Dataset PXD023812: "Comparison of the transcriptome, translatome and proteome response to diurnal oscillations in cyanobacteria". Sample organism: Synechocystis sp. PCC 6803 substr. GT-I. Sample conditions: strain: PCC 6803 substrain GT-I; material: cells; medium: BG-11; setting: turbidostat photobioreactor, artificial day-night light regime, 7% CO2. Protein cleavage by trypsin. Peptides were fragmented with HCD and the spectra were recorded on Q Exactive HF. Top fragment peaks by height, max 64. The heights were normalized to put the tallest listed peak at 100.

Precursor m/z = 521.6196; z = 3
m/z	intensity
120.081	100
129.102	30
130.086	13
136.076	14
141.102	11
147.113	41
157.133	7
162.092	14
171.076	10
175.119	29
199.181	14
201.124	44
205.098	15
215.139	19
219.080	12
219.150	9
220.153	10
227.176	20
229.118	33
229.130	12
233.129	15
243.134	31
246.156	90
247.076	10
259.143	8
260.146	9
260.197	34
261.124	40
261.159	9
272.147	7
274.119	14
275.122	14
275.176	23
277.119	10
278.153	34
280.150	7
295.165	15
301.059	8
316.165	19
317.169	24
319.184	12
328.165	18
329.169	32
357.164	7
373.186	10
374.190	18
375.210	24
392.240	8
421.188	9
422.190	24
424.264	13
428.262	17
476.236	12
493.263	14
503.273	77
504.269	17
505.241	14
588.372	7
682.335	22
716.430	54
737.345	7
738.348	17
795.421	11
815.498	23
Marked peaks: y1 +R (175.119); y4 +PVG (428.262); imm(Y) (136.076)
Best candidate: (pyro)-QAGLNYVGLHVPVGR
Reliability: low